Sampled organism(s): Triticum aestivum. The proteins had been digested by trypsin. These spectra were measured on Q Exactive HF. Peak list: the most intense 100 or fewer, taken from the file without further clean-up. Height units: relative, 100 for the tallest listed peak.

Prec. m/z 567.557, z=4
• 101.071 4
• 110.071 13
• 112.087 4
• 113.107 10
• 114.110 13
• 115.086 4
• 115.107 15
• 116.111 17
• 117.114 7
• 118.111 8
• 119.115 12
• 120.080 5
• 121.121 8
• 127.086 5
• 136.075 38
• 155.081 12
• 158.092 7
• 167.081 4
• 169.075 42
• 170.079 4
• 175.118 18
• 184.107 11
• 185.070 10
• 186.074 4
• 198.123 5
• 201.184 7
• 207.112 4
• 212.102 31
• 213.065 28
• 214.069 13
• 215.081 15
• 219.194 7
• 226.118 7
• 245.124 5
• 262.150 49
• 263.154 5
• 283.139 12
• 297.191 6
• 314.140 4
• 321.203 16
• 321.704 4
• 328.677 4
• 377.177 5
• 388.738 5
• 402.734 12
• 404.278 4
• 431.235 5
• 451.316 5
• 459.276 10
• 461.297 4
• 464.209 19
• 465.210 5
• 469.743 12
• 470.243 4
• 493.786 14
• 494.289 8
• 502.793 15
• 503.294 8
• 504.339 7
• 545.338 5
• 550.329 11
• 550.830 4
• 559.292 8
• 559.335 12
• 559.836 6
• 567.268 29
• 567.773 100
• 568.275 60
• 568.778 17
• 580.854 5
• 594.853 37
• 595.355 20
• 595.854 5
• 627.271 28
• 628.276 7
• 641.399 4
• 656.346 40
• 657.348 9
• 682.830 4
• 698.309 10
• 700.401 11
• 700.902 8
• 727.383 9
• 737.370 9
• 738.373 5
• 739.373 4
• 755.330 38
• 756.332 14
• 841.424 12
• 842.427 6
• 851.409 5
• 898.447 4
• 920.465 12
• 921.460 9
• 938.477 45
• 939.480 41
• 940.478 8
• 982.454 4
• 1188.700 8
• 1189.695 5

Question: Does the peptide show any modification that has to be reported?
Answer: Yes, it carries an iTRAQ 8-plex tag on K2.

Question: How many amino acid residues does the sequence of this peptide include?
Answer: Number of residues: 19.

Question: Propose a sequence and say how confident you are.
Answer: AK[iTRAQ8plex]HYLSLAPGGLGAYSDSR - firm

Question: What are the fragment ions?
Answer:
110.071  imm. H
112.087  imm. R-NH3
113.107  tag reporter
114.110  tag reporter
115.107  tag reporter
116.111  tag reporter
117.114  tag reporter
118.111  tag reporter
119.115  tag reporter
121.121  tag reporter
127.086  internal-PG-CO
136.075  imm. Y
155.081  internal-PG
158.092  y1-NH3
175.118  y1
212.102  internal-PGG
226.118  internal-APG
245.124  y2-NH3
262.150  y2
263.154  y2 M+1
283.139  internal-APGG
314.140  y5(2+)
321.203  b3(2+)
321.704  b3(2+) M+1
377.177  y3
402.734  b4(2+)
459.276  b5(2+)
464.209  y4
465.210  y4 M+1
493.786  b6-H2O(2+)
494.289  b6-H2O(2+) M+1
502.793  b6(2+)
503.294  b6(2+) M+1
504.339  b2
550.329  b7-H2O(2+)
550.830  b7-H2O(2+) M+1
559.335  b7(2+)
559.836  b7(2+) M+1
594.853  b8(2+)
595.355  b8(2+) M+1
595.854  b8(2+) M+2
627.271  y5
628.276  y5 M+1
641.399  b3
698.309  y6
700.401  b11(2+)
700.902  b11(2+) M+1
755.330  y7
756.332  y7 M+1
982.454  y10
1188.700  b8
1189.695  b8 M+1